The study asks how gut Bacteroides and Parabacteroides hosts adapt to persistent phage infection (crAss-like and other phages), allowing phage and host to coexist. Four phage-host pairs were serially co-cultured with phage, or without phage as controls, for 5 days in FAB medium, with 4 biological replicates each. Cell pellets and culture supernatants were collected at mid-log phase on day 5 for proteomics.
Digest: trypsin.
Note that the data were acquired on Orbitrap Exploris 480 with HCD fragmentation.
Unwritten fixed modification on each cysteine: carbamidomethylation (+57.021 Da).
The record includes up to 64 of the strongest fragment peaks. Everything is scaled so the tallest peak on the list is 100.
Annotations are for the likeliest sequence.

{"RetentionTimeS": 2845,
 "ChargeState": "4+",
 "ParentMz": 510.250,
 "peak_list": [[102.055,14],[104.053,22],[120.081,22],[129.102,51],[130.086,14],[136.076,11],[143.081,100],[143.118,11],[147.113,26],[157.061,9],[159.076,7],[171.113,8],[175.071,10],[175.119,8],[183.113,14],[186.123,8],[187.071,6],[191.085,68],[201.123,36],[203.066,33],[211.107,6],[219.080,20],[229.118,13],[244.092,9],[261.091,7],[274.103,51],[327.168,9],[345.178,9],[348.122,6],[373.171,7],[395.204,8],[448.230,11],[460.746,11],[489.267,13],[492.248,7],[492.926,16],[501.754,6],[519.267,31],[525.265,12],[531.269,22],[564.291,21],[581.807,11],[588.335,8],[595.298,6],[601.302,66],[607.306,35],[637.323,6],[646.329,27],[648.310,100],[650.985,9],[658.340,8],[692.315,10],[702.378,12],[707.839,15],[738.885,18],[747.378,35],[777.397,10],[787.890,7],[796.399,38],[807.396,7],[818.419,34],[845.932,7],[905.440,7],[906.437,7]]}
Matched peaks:
147.113 → y1 +K
807.396 → y7
460.746 → y8^2+ +I
525.265 → y9^2+ +E
581.807 → y10^2+ +I
646.329 → y11^2+ +E
738.885 → y13^2+ +GK
492.926 → y13^3+
796.399 → y14^2+ +D
531.269 → y14^3+
845.932 → y15^2+ +V
564.291 → y15^3+
607.306 → y16^3+ +E
650.985 → y17^3+ +M
219.080 → b2 +SM
348.122 → b3 +E
129.102 → y1-H2O
130.086 → y1-NH3
637.323 → y11-H2O^2+
787.890 → y14-NH3^2+
191.085 → a2
102.055 → immonium E
104.053 → immonium M
Proposed sequence: SMEVDGKEIEIDRSNSTK
Conf.: 99%
PTMs: none | Formula: C82H140N24O34S | Monoisotopic mass: 2036.9684 Da | Explained intensity: 37% | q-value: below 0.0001 | Observed mass: 2036.971 Da | Order not fixed by the main ion series: G6-K7, D12-T17
Apparently also in the isolation window: SDAVEASWR (2+, m/z 510.74): y1 175.119, b2 203.066, b3 274.103, b4 373.171, y3 448.230, y4 519.267, y5 648.310, y6 747.378, y7 818.419